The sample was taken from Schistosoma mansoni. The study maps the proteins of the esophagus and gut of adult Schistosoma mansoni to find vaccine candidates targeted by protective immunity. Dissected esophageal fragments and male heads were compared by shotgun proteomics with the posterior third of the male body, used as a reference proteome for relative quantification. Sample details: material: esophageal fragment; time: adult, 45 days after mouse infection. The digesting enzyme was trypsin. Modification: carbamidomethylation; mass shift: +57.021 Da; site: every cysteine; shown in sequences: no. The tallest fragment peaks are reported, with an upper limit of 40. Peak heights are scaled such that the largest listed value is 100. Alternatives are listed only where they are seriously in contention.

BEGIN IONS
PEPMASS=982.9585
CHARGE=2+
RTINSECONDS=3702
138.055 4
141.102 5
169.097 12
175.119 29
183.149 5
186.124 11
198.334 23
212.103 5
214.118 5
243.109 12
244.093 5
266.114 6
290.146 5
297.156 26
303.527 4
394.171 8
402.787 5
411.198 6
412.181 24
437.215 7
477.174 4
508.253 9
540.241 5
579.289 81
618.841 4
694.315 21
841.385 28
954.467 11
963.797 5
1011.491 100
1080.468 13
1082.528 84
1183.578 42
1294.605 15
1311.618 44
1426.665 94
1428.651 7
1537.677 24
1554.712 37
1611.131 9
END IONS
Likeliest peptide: GANPAQDQTAGLFDAAFDR
Match confidence: 99%
PTMs: none
Theoretical neutral mass: 1963.9024 Da
Explained intensity: 79%
Species: Schistosoma mansoni
Peak assignments:
* 141.102 = internal-PA-CO
* 169.097 = internal-PA
* 175.119 = y(1)+
* 212.103 = internal-NP
* 243.109 = b(3)+
* 244.093 = internal-QD
* 290.146 = y(2)+
* 297.156 = internal-PAQ
* 394.171 = b(5)-NH3+
* 411.198 = b(5)+
* 412.181 = internal-PAQD
* 437.215 = y(3)+
* 508.253 = y(4)+
* 540.241 = internal-PAQDQ
* 579.289 = y(5)+
* 694.315 = y(6)+
* 841.385 = y(7)+
* 954.467 = y(8)+
* 1011.491 = y(9)+
* 1082.528 = y(10)+
* 1183.578 = y(11)+
* 1294.605 = y(12)-NH3+
* 1426.665 = y(13)+
* 1554.712 = y(14)+